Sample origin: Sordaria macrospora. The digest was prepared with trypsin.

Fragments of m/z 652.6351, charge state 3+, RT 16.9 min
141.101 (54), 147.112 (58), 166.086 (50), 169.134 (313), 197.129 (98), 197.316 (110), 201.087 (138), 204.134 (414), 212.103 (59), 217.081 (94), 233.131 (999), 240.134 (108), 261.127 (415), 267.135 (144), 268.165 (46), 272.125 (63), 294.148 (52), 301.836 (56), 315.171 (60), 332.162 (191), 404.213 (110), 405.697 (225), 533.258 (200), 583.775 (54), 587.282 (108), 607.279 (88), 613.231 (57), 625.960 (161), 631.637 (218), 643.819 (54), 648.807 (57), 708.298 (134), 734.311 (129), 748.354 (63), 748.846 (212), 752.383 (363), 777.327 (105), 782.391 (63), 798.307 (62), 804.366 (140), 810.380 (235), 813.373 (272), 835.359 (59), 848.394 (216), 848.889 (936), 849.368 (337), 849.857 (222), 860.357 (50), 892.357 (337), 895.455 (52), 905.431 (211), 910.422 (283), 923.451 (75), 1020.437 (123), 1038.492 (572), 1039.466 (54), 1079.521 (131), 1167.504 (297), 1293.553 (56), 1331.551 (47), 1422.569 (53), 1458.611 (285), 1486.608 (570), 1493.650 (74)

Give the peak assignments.
- a2, 233.131
- b2, 261.127
- y2, 204.134
- y8, 892.357
- y10, 1167.504
- y15++, 848.394
- y5, 533.258
- b3, 332.162
- y5++, 267.135
- y14-NH3++, 804.366
- y9, 1020.437
- y4, 404.213
- y7, 777.327
- b2-CH4SO, 197.129
- y13++, 748.354
- internal AEA, 272.125
- y3-H2O, 315.171
- y1, 147.112
- b3-CH4SO, 268.165

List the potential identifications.
M[Oxidation]LAEAEKFKDEDEAEGK (99%)

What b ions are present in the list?
b2 and b3.

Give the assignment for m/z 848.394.
Ion: y15++. m/z: 848.394. Corresponds to the last 15 residues (AEAEKFKDEDEAEGK), charge 2+.

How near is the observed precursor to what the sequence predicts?
Theory gives m/z 652.6349; the error is then +0.2 ppm.